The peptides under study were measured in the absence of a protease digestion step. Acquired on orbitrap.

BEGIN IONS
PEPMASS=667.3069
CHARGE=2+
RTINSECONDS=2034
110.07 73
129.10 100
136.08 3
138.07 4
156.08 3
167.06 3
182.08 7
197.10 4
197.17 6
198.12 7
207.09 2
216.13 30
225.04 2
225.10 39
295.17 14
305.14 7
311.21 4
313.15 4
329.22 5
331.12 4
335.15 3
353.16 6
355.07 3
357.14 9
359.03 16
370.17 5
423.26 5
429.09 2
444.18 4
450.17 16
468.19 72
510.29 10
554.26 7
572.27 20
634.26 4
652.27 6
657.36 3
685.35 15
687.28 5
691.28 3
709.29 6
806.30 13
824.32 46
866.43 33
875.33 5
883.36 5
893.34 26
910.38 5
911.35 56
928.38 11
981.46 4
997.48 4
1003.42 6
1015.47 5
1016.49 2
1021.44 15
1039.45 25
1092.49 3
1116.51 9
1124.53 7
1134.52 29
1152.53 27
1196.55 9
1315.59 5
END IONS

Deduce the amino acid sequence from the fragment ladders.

The precursor has m/z 667.3069 and charge 2+, which gives a neutral mass of 1332.599 Da.

Here is the y series, read from the C-terminus and starting from water plus a proton (19.018):
y1 182.08: +163.06 = Y
y2 295.17: +113.09 = L/I
y3 423.26: +128.09 = K
y4 510.29: +87.03 = S
y? 866.43: +356.14 = a gap, left open
y? 981.46: +115.03 = D
y? 1196.55: +215.09 = maybe N + T, or Q + S; order not shown
Remainder from the last y ion to MH+: 137.06 = H

b-ion series, N-terminus onward, starting at 1.007 (a proton):
b2 225.10: +224.09 = maybe H + S; order not shown
b3 353.16: +128.06 = Q
b4 468.19: +115.03 = D
b6 652.27: +184.08 = maybe P + S; order not shown
b7 709.29: +57.02 = G
b8 824.32: +115.03 = D
b9 911.35: +87.03 = S
b10 1039.45: +128.10 = K
b11 1152.53: +113.08 = L/I
Final b -> MH+ less water: 163.07 = Y

The complement of y 1196.55 lies 87.04 from b 225.10: S

Partial sequence: HSQD<184.08>GDSKLY. Leu and Ile weigh the same, so both are written L.

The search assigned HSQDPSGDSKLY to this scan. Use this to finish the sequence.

PS weighs 184.085, for the gap of 184.08.
Total: 1332.595 Da calculated, 1332.599 Da from the precursor.

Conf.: 99%
Fragment assignments: immonium H 110.07, immonium Y 136.08, y1 182.08, a2 197.10, int SK-H2O 198.12, b2-H2O 207.09, int SK 216.13, b2 225.10, y2 295.17, int SKL-H2O 311.21, int SKL 329.22, int SQD 331.12, b3-H2O 335.15, b3 353.16, int DPSG 357.14, y3 423.26, int PSGDS 444.18, b4-H2O 450.17, b4 468.19, y4 510.29, int PSGDSK 572.27, b6-H2O 634.26, b6 652.27, b7-H2O 691.28, b7 709.29, b8-H2O 806.30, b8 824.32, y8 866.43, b9-H2O 893.34, b9 911.35, y9 981.46, b10-H2O 1021.44, b10 1039.45, y10-NH3 1092.49, a11 1124.53, b11-H2O 1134.52, b11 1152.53, y11 1196.55